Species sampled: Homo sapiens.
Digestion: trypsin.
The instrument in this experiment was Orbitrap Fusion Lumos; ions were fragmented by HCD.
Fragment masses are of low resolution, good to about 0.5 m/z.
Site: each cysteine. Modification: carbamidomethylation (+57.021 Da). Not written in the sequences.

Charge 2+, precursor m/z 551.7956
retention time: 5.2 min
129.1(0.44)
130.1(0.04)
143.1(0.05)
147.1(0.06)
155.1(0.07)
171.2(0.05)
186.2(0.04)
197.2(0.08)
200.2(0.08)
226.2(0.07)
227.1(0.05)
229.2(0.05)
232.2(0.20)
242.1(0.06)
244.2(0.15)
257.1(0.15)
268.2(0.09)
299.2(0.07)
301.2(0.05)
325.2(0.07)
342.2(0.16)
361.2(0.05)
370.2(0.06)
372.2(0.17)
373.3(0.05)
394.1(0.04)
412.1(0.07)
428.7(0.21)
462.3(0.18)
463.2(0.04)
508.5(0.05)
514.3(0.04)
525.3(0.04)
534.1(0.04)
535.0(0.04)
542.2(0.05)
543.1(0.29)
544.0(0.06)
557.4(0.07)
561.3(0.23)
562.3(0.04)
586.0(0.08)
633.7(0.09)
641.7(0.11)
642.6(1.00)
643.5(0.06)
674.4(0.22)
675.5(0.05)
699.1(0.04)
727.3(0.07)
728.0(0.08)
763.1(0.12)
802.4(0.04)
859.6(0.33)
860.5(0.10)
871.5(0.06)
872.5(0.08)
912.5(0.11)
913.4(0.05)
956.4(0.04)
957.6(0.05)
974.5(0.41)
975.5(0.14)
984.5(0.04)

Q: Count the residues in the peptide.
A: A total of 10 residues.

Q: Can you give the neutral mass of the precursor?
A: (m/z − 1.00728) × 2 = 1101.577 Da.

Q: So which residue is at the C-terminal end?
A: Arginine, symbol R.

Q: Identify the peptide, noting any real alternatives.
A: KDGQLVTEGR
Confidence: secure

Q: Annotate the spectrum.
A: 226.2 is b2-H2O, 232.2 is y2, 244.2 is b2, 301.2 is b3, 361.2 is y3, 412.1 is b4-NH3, 462.3 is y4, 463.2 is y4 13C, 525.3 is b5-NH3, 543.1 is precursor-H2O++, 561.3 is y5, 562.3 is y5 13C, 674.4 is y6, 675.5 is y6 13C, 802.4 is y7, 859.6 is y8, 860.5 is y8 13C, 871.5 is b8, 956.4 is y9-H2O, 957.6 is y9-NH3, 974.5 is y9, 975.5 is y9 13C

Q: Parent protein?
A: Obscurin (OBSCN, Q5VST9), residues 273 to 282.

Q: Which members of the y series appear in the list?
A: y2, y3, y4, y5, y6, y7, y8 and y9.

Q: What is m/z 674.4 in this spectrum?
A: m/z 674.4 represents y6, namely the last 6 residues (LVTEGR), charge 1+.

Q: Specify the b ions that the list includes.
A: b2, b3 and b8.